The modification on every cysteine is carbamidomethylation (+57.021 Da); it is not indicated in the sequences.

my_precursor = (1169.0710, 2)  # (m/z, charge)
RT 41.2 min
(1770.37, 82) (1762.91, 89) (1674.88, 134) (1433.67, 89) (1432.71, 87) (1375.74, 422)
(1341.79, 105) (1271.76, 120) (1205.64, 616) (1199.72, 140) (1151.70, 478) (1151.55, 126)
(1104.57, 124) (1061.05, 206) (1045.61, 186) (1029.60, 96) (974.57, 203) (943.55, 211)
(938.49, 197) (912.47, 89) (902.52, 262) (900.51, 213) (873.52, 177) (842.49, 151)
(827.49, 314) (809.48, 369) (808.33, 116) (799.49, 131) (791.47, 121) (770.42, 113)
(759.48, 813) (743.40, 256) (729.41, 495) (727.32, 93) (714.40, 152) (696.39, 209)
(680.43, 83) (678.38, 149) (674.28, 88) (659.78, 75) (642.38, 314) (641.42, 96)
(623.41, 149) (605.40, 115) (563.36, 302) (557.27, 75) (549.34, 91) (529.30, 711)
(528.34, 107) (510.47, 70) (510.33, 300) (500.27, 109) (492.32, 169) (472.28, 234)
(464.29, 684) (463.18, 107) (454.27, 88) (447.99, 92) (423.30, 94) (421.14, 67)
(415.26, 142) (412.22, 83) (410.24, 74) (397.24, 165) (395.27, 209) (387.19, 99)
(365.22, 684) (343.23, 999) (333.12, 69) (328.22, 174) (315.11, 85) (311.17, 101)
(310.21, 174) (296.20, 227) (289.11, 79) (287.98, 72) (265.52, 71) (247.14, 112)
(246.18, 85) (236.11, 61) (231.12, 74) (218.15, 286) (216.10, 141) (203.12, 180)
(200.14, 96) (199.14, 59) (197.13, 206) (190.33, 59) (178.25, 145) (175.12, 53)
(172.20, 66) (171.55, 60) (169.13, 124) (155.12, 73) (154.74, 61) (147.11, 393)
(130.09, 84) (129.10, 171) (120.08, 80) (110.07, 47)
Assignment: VMSNSGSGNQGICATNPVVVFAK - 99%
Modified residues: only the fixed ones
Molecular formula: C98H161N29O33S2
Calculated mass: 2336.1253 Da
Intensity explained: 37%
Precursor neutral mass: 2336.127 Da
Marked peaks: 120.08 [imm F]; 129.10 [y1-H2O]; 130.09 [y1-NH3]; 147.11 [y1]; 200.14 [y2-H2O]; 203.12 [a2]; 218.15 [y2]; 231.12 [b2]; 289.11 [internal-SNS]; 296.20 [internal-PVV]; 311.17 [internal-NPV]; 315.11 [internal-MSN-H2O]; 333.12 [internal-MSN]; 365.22 [y3]; 395.27 [internal-PVVV]; 410.24 [internal-NPVV]; 412.22 [internal-TNPV]; 464.29 [y4]; 563.36 [y5]; 743.40 [y14-H2O(2+)]; 759.48 [y7]; 873.52 [y8]; 974.57 [y9]; 1045.61 [y10]; 1205.64 [y11]; 1375.74 [y13]; 1674.88 [y16]

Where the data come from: Organism(s): Prevotella intermedia ATCC 25611 = DSM 20706. The sample: strain: ATCC 25611. Enzyme used for proteolysis: trypsin. Acquisition was done on Orbitrap Fusion Lumos.